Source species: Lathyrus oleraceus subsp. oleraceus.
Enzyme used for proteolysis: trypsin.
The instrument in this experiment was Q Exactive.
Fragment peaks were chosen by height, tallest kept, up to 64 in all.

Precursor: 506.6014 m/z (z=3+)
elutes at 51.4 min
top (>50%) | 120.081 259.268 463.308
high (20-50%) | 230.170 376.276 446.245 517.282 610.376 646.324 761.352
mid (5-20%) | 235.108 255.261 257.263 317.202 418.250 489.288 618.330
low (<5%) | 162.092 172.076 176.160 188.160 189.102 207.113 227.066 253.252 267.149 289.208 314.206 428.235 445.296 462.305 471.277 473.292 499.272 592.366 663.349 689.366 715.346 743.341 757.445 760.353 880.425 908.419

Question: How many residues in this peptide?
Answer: It has 9 residues.

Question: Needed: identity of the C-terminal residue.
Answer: Lysine, K.

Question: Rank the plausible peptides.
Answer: (tmt)-SEAEDFFSK(tmt), probability 0.99

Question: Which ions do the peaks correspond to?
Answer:
y1: 376.276
y2: 463.308
y3: 610.376
y4: 757.445
b1: 317.202
b2: 446.245
b3: 517.282
b4: 646.324
b5: 761.352
b6: 908.419
y2-H2O: 445.296
y3-H2O: 592.366
b2-H2O: 428.235
b3-H2O: 499.272
b5-H2O: 743.341
a1: 289.208
a2: 418.250
a3: 489.288
a4: 618.330
a6: 880.425
int(FS-CO): 207.113
int(FS): 235.108
imm F: 120.081
cleaved tag: 230.170

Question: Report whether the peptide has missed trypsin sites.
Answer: No missed sites.

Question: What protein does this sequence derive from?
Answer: Albumin-1 A (P62926, Pisum sativum), residues 109 to 117; it is shared, with other genes numbering 7.

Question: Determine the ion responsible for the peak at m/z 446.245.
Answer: m/z 446.245 is labelled b2, which refers to the first 2 residues (SE), charge 1+.

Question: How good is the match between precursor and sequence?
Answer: We calculate m/z 506.6011, so the error is +0.6 ppm.